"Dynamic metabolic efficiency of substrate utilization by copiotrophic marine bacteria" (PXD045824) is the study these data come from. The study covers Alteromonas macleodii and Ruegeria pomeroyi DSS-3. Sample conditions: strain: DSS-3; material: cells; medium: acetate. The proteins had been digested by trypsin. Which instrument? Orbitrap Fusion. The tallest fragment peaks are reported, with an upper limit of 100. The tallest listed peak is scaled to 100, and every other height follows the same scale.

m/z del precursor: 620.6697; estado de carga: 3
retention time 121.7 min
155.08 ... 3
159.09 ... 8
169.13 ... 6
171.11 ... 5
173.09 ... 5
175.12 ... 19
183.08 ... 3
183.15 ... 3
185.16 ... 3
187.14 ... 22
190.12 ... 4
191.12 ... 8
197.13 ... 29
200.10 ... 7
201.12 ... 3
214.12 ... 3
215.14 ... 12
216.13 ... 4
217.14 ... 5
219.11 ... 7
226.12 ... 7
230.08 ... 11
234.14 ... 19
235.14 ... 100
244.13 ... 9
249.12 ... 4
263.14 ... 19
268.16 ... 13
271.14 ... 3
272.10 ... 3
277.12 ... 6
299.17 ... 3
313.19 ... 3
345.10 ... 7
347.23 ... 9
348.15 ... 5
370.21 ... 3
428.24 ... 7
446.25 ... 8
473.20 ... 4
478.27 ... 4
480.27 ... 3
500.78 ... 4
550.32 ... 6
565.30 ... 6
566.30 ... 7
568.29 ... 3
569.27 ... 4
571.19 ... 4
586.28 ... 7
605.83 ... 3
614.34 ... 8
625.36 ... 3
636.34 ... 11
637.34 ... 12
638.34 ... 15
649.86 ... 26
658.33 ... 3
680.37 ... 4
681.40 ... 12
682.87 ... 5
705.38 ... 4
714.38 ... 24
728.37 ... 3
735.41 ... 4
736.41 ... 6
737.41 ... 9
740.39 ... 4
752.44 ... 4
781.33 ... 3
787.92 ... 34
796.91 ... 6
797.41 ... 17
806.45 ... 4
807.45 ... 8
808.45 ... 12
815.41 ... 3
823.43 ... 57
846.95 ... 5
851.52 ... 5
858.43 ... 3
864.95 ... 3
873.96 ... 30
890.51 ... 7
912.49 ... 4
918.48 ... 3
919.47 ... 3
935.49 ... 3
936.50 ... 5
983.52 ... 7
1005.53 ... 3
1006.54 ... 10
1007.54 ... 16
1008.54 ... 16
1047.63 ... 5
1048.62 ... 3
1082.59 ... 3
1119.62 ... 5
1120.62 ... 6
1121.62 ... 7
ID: ITAFEAQVAALLADRDR (prob. 99%)
Mods: none
Molecular formula: C81H134N24O26
Theoretical neutral mass: 1858.9901 Da
Precursor mass error: -1.5 ppm
Matched intensity: 37%
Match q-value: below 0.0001
Protein: OmpA domain protein (SPO3171, Q5LNN2)
Protein's organism: Ruegeria pomeroyi
Neutral mass: 1858.987 Da
Peak assignments:
y15 2+	823.43
y14 2+	787.92
y16 2+	873.96
b2-H2O	197.13
y12 2+	649.86
y13 2+	714.38
a2	187.14
y1	175.12
b3-H2O	268.16
b2	215.14
y3	446.25
y11 2+	614.34
y3-H2O	428.24
y9-NH3	983.52
y10 2+	550.32
int. AFE	348.15
y9 2+	500.78
y13-H2O 2+	705.38
y8-NH3	912.49
y6-NH3	728.37
y11-NH3 2+	605.83
int. AQVA	370.21
int. AQV	299.17
y10-NH3	1082.59
y16-H2O 2+	864.95